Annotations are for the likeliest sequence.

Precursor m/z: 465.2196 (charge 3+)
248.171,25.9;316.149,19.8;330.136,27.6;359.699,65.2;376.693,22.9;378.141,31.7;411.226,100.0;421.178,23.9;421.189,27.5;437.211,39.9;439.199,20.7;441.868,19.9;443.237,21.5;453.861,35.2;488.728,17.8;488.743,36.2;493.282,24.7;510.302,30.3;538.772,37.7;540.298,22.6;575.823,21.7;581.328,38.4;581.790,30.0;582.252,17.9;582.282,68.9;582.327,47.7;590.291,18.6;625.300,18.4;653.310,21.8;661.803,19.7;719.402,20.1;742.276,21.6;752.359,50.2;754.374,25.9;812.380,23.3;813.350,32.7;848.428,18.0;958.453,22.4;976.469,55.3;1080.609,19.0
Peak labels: 411.226 [y3+] | 510.302 [y4+] | 581.328 [y5+] | 359.699 [y6++] | 976.469 [y8+] | 488.743 [y8++] | 581.790 [y10++] | 661.803 [y11++] | 958.453 [y8-H2O+] | 316.149 [internal SVE]
Leading candidate: AC[Carbamidomethyl]SVEEHAVYTK - firm, 99%
Modifications: carbamidomethylation on C2
Chemical formula: C59H92N16O21S
Mass error: +1.9 ppm
Matched intensity: 34%
Cleavages seen: 7 of 11
Observed mass: 1392.637 Da
Order not fixed by the main ion series: S3-V4, Y10-K12

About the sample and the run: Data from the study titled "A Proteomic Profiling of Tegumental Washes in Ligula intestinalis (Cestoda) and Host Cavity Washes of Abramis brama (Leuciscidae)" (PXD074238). The sample: extract: PBS wash with protease inhibitors. Proteins were digested with trypsin. The instrument was timsTOF Pro.